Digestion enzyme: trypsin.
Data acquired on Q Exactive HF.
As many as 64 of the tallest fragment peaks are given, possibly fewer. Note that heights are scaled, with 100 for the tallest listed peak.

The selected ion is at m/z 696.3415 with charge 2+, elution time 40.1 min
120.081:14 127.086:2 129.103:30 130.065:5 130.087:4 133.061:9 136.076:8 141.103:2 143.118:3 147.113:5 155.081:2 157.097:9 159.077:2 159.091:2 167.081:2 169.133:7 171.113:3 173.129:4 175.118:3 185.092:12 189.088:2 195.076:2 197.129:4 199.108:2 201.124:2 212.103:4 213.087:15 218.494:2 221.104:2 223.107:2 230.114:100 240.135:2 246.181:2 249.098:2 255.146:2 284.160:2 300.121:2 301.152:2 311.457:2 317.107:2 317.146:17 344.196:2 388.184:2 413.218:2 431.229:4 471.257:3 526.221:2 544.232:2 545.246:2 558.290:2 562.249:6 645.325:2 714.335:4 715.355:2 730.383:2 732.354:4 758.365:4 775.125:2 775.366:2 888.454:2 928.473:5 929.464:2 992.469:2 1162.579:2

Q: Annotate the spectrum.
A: 120.081 imm F | 133.061 y1 | 143.118 a2 | 157.097 int SP-CO | 167.081 int SP-H2O | 169.133 int PV-CO | 171.113 b2 | 185.092 int SP | 197.129 int PV | 212.103 y2-H2O | 213.087 y2-NH3 | 230.114 y2 | 284.160 int SPV | 300.121 y3-NH3 | 301.152 int KGD | 317.146 y3 | 344.196 int PVF | 388.184 int KGDS | 431.229 int SPVF | 471.257 b5 | 558.290 b6 | 645.325 b7 | 732.354 b8 | 928.473 b10 | 1162.579 b12

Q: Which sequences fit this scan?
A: GIKGDSSSPVFSPN
Posterior probability: 99%

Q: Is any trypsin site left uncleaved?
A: After K3; 1 in total.

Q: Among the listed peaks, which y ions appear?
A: y1, y2 and y3.

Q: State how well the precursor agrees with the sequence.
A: Error in ppm: -3.2 (calculated m/z 696.3437).

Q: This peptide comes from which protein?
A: Dipeptidyl-peptidase 5 (AFUA_2G09030, P0C959, Aspergillus fumigatus), residues 285 to 298.